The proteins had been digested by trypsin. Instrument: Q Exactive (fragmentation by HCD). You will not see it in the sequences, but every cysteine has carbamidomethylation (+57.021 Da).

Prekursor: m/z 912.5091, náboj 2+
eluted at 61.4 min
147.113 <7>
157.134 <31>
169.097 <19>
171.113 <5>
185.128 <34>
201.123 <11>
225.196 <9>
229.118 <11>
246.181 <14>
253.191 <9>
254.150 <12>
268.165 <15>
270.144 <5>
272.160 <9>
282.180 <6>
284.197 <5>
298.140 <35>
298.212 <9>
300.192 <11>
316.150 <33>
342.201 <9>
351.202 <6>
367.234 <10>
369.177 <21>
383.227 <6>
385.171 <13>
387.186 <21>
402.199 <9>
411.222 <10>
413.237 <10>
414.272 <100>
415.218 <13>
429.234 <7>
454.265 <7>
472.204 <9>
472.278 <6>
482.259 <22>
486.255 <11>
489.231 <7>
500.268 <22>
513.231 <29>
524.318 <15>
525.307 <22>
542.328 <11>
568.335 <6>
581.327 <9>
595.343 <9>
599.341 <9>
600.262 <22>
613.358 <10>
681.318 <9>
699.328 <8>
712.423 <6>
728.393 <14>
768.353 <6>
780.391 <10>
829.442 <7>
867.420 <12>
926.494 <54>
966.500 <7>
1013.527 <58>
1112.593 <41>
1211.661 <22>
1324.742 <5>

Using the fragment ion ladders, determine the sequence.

Neutral precursor mass: 1823.004 Da, from m/z 912.5091 at charge 2+.

The y ions, taken from the C-terminus, build up from water plus a proton (19.018):
y1 147.113: +128.095 = K
y2 246.181: +99.068 = V
y4 414.272: +168.091 = maybe A + P; order not shown
y5 542.328: +128.056 = Q
y(n) 728.393: +186.065 = maybe W, or A + D, or E + G; order not shown
y(n) 829.442: +101.049 = T
y(n) 926.494: +97.052 = P
y(n) 1013.527: +87.033 = S
y(n) 1112.593: +99.066 = V
y(n) 1211.661: +99.068 = V
y(n) 1324.742: +113.081 = L/I
Intact peptide (MH+) less the final y ion: 499.27 = unidentified residues

b series, N-terminal end first, starting from the mass of a proton (1.007):
b2 185.128: +184.121 = maybe A + L/I; order not shown
b3 298.212: +113.084 = L/I
b4 413.237: +115.025 = D
b5 500.268: +87.031 = S
b6 613.358: +113.090 = L/I
b7 712.423: +99.065 = V

Sequence with mass gaps: (184.121 Da)LDSLVVSPT(186.065 Da)Q(168.091 Da)VK. Each L may be isoleucine.

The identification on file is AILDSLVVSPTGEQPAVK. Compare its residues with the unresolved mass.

AI accounts for the 184.121 gap (calc. 184.121).
GE accounts for the 186.065 gap (calc. 186.064).
PA accounts for the 168.091 gap (calc. 168.090).
Whole peptide: calculated 1823.004 Da, measured 1823.004.

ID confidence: high
Ion assignments: y1 at 147.113; a2 at 157.134; int(PA) at 169.097; int(AV) at 171.113; b2 at 185.128; int(SL) at 201.123; int(LD) at 229.118; y2 at 246.181; int(PAV) at 268.165; int(LDS-H2O) at 298.140; b3 at 298.212; y3-NH3 at 300.192; int(LDS) at 316.150; int(ILD) at 342.201; int(VVSP) at 383.227; int(PTGE) at 385.171; b4 at 413.237; y4 at 414.272; int(DSLV) at 415.218; int(ILDS) at 429.234; a5 at 472.278; b5-H2O at 482.259; b5 at 500.268; int(PTGEQ) at 513.231; y5-NH3 at 525.307; y5 at 542.328; b6-H2O at 595.343; b6 at 613.358; b7 at 712.423; y7 at 728.393; y8 at 829.442; y9 at 926.494; y10 at 1013.527; y11 at 1112.593; y12 at 1211.661; y13 at 1324.742